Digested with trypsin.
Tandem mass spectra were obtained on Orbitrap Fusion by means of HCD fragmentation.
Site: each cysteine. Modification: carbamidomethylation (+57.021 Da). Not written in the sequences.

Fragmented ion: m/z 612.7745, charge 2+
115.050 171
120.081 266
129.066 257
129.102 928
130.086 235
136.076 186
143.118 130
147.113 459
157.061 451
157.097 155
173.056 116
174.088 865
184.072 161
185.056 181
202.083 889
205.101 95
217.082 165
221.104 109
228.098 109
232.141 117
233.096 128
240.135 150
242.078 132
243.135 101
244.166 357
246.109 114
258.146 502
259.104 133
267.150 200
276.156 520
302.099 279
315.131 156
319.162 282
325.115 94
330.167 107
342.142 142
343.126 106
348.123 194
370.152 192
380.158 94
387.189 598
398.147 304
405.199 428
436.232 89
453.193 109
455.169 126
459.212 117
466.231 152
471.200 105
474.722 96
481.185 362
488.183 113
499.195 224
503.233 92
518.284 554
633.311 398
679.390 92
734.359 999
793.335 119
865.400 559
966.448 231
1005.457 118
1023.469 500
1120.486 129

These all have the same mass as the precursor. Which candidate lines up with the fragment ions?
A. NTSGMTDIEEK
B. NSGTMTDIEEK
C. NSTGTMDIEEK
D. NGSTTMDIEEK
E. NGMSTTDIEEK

Answer: B
Totals of matched b and y ions: 7 for A, 11 for B, 8 for C, 8 for D and 6 for E.

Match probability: 99%
Matched peaks:
y1: 147.113
y2: 276.156
y3: 405.199
y4: 518.284
y5: 633.311
y6: 734.359
y7: 865.400
y8: 966.448
y9: 1023.469
b2: 202.083
b3: 259.104
y1-H2O: 129.102
y1-NH3: 130.086
y2-H2O: 258.146
y3-H2O: 387.189
y8-H2O 2+: 474.722
y9-H2O: 1005.457
y9-H2O 2+: 503.233
b2-H2O: 184.072
b2-NH3: 185.056
b3-NH3: 242.078
b4-H2O: 342.142
b4-NH3: 343.126
a2: 174.088
int(TM-CO): 205.101
int(TD): 217.082
int(SGT-H2O): 228.098
int(TM): 233.096
int(IE): 243.135
int(SGT): 246.109
int(TDI): 330.167
int(MTD): 348.123
int(TDIE): 459.212